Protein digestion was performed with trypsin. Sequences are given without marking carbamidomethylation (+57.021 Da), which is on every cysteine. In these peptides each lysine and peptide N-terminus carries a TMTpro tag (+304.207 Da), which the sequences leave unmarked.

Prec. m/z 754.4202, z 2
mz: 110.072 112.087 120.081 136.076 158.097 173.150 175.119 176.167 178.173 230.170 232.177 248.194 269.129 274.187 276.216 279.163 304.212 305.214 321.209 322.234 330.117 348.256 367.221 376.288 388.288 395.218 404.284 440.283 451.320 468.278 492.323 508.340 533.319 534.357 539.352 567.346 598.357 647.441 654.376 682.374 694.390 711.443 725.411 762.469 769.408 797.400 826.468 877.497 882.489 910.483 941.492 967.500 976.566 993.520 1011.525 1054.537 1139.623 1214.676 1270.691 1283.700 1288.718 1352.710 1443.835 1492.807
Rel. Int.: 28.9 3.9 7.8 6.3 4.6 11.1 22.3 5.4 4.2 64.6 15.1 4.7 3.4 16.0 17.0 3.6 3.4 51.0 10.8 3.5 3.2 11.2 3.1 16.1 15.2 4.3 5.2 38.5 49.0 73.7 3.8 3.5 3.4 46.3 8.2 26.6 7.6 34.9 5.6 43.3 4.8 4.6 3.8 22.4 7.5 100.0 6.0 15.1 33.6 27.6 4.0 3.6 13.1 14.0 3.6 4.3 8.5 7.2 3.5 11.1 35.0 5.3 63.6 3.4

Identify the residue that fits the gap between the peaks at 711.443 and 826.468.
The difference is 115.025, which corresponds to aspartate (D), residue mass 115.027.

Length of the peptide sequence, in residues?
7 residues.

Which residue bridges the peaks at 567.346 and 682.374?
Between the peaks lies a gap of 115.028, matching aspartate (D), for which the residue mass is 115.027.

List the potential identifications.
- YVDDIM[Oxidation]K - 0.99

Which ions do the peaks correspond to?
136.076 [immonium Y], 305.214 [cleaved tag], 440.283 [a1], 451.320 [y1], 468.278 [b1], 534.357 [y2-CH4SO], 539.352 [a2], 567.346 [b2], 598.357 [y2], 647.441 [y3-CH4SO], 654.376 [a3], 682.374 [b3], 711.443 [y3], 762.469 [y4-CH4SO], 769.408 [a4], 797.400 [b4], 826.468 [y4], 877.497 [y5-CH4SO], 882.489 [a5], 910.483 [b5], 941.492 [y5], 976.566 [y6-CH4SO], 993.520 [b6-CH4SO]